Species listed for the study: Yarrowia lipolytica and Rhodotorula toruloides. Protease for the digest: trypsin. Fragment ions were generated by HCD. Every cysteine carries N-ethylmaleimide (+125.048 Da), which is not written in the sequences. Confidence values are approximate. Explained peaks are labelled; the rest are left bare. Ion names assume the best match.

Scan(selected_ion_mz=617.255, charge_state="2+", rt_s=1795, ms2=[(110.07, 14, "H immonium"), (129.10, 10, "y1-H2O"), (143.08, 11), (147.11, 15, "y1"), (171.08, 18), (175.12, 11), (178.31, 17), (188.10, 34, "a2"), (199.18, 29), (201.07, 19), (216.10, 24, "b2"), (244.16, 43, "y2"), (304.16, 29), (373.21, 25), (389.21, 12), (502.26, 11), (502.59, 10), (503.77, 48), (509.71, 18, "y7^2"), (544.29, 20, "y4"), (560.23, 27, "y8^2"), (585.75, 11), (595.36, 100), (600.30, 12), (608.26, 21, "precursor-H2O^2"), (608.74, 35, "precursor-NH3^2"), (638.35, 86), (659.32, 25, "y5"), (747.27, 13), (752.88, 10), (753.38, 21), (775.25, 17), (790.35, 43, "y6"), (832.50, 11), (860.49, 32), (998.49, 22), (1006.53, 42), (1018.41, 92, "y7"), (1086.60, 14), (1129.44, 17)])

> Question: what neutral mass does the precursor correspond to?
Neutral mass = 2 × (m/z − 1.00728) = 1232.495 Da.

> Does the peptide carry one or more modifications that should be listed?
Nope.

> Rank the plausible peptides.
NTCMDYHPK
Reliability: 99%

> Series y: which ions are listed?
y1, y2, y4, y5, y6, y7 and y8.